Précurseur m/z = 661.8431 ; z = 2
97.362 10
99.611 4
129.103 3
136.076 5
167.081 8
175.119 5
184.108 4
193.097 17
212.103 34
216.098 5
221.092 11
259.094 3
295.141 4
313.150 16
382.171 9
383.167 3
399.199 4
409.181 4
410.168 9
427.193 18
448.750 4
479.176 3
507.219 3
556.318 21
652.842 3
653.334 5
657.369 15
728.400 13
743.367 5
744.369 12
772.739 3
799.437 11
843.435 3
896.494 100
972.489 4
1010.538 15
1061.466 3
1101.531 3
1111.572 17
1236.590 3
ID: PNTNPAATPQGVR - very strong, 99%
Theoretical neutral mass: 1321.6739 Da
Matched intensity: 74%
Backbone bonds with an ion: 8 of 12
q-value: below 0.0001
Protein match: ROK family protein (Pden_0506, A1AZC4)
Residues: 2-14
Species: Paracoccus denitrificans
Observed mass: 1321.672 Da
Order taken from the database: P1-N2, P9-V12
Ions assigned: 175.119 is y1, 556.318 is y5, 657.369 is y6, 728.400 is y7, 799.437 is y8, 896.494 is y9, 448.750 is y9^2, 1010.538 is y10, 1111.572 is y11, 212.103 is b2, 313.150 is b3, 427.193 is b4, 295.141 is b3-H2O, 409.181 is b4-H2O, 410.168 is b4-NH3, 507.219 is b5-NH3, 184.108 is a2, 399.199 is a4, 652.842 is p-H2O^2, 653.334 is p-NH3^2, 216.098 is int NT

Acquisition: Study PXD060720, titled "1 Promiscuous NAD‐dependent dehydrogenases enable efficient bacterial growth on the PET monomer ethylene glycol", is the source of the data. Source organism: Paracoccus denitrificans SD1. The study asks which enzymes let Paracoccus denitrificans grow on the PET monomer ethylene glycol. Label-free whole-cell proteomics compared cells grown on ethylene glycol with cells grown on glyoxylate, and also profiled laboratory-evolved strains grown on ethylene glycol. The sample: material: cells. Protease: trypsin. The instrument was Orbitrap Exploris 480, and the fragmentation method was HCD.